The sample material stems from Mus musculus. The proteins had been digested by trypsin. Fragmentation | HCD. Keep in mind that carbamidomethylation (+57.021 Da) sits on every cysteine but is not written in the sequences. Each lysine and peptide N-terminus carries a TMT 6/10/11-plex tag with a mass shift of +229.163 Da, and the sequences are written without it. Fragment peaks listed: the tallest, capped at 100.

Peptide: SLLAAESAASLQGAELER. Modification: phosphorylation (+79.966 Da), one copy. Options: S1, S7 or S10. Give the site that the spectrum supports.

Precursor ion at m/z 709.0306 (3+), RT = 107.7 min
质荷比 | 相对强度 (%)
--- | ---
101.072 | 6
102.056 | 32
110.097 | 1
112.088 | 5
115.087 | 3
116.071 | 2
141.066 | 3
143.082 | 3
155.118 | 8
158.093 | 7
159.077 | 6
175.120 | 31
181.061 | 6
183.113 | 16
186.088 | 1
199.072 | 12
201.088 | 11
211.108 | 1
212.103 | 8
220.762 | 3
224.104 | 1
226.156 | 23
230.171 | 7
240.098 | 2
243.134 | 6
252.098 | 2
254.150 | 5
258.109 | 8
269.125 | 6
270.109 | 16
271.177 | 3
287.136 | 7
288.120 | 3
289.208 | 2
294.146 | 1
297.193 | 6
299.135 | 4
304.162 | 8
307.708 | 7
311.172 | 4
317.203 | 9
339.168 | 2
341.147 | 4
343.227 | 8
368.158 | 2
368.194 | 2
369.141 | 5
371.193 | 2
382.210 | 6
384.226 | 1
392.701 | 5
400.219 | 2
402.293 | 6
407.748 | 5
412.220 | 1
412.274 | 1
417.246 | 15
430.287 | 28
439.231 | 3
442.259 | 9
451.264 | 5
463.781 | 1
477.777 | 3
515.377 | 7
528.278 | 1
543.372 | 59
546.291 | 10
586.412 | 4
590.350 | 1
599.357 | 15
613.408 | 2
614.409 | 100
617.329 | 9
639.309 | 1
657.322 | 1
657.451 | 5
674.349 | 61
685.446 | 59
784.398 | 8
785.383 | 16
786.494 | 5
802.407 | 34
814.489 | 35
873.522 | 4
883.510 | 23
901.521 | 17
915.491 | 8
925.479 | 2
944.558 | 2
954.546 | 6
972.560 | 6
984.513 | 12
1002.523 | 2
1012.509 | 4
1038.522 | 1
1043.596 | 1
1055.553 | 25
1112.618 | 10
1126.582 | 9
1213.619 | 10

b7 at 901.521, b8 at 972.560 and b9 at 1043.596 can be matched with the modification on S10, but not with it on S7. Looking at b3 at 543.372, b4 at 614.409 and b5 at 685.446, the match is with S10, not with S1. Assigned site S10: SLLAAESAAS(ph)LQGAELER.

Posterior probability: 99%
Peak labels: imm. Q (101.07); imm. E (102.06); imm. R-NH3 (112.09); int AA-CO (115.09); int SA-H2O (141.07); int AA (143.08); y1-NH3 (158.09); int SA (159.08); y1 (175.12); int QG (186.09); int AE (201.09); tag ion (230.17); int GAE-H2O (240.10); int EL (243.13); int GAE (258.11); int AES-H2O (270.11); y2-NH3 (287.14); int AES (288.12); a1 (289.21); y2 (304.16); b1 (317.20); int GAEL (371.19); y7-H2O++ (392.70); y3-NH3 (400.22); a2 (402.29); b2-H2O (412.27); y3 (417.25); b2 (430.29); a3 (515.38); y4-H2O (528.28); b3 (543.37); y4 (546.29); a4 (586.41); b4 (614.41); y5 (617.33); y6-NH3 (657.32); a5 (657.45); y6 (674.35); b5 (685.45); y7-H2O (784.40); y7-NH3 (785.38); a6 (786.49); y7 (802.41); b6 (814.49); a7 (873.52); b7-H2O (883.51); b7 (901.52); y8 (915.49); a8 (944.56); b8-H2O (954.55); b8 (972.56); y9-H3PO4 (984.51); b9 (1043.60); y10-H3PO4 (1055.55); b10-H3PO4 (1112.62); y11-H3PO4 (1126.58); y12-H3PO4 (1213.62)